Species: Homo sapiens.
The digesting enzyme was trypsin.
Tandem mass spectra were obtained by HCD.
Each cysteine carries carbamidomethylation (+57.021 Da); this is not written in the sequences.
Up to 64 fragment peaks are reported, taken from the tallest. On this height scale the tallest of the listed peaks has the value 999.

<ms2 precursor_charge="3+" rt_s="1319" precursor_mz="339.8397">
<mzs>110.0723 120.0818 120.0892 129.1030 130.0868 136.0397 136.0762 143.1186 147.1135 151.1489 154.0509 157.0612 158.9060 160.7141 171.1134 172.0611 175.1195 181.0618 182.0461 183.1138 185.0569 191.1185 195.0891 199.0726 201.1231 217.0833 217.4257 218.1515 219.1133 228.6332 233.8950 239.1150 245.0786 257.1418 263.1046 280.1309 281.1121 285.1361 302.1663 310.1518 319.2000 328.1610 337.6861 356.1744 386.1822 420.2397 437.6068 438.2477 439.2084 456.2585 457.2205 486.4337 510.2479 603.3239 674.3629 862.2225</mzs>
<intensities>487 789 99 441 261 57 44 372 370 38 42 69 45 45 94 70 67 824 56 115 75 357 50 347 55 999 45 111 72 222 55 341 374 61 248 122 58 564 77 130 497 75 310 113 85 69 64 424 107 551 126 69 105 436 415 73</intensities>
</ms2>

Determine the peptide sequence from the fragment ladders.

Neutral precursor mass: 1016.497 Da, from m/z 339.8397 at charge 3+.

In the y series, reading runs from the C-terminus and begins at water plus a proton (19.018):
y1 147.1135: +128.0957 = K
y2 218.1515: +71.0380 = A
y3 319.2000: +101.0485 = T
y4 456.2585: +137.0585 = H
y5 603.3239: +147.0654 = F
y6 674.3629: +71.0390 = A
From the final y ion to the full peptide (MH+): 343.14 = a gap (residues unknown)

Combined: [gap 343.14]AFHTAK. These steps give only the mass of each gap.

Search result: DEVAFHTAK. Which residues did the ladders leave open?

343.14 Da is DEV, whose residues add up to 343.138.
The whole peptide comes to 1016.493 Da, against 1016.497 measured.

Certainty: very strong
Peak identities: 110.0723 imm H; 120.0818 imm F; 129.1030 y1-H2O; 130.0868 y1-NH3; 143.1186 internal VA-CO; 147.1135 y1; 171.1134 internal VA; 191.1185 internal AF-CO; 201.1231 y2-NH3; 217.0833 a2; 218.1515 y2; 219.1133 internal AF; 228.6332 y4++; 239.1150 internal HT; 245.0786 b2; 257.1418 internal FH-CO; 285.1361 internal FH; 302.1663 y5++; 310.1518 internal HTA; 319.2000 y3; 337.6861 y6++; 356.1744 internal AFH; 386.1822 internal FHT; 438.2477 y4-H2O; 456.2585 y4; 457.2205 internal AFHT; 603.3239 y5; 674.3629 y6